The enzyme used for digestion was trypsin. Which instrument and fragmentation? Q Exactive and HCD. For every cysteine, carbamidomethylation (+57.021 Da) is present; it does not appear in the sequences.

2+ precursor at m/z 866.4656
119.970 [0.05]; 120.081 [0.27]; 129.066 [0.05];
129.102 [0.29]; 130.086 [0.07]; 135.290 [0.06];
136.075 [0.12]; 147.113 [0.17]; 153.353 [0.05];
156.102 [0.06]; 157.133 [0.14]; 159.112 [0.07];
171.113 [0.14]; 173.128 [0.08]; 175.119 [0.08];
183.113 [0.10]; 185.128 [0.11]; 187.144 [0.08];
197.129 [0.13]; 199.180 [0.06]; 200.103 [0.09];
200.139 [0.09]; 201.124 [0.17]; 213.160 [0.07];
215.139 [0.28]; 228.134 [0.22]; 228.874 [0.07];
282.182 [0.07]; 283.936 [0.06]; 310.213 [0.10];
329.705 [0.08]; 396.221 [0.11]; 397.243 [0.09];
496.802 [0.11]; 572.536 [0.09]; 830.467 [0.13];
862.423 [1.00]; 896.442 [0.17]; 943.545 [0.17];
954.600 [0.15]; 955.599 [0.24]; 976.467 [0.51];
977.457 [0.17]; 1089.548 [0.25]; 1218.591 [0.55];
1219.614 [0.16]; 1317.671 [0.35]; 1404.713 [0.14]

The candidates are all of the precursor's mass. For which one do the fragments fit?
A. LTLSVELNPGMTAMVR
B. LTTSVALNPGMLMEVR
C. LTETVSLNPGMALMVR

A
Matched ions (b and y): 8 for A, 2 for B and 2 for C.

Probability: 99%
Ions assigned:
862.423: y8
1218.591: y11
976.467: y9
1317.671: y12
215.139: b2
1089.548: y10
228.134: int(LN)
201.124: int(LS)
1404.713: y13
197.129: b2-18
183.113: int(LS-18)
310.213: b3-18
397.243: b4-18
200.139: int(LN-28)
173.128: int(LS-28)
175.119: y1
187.144: a2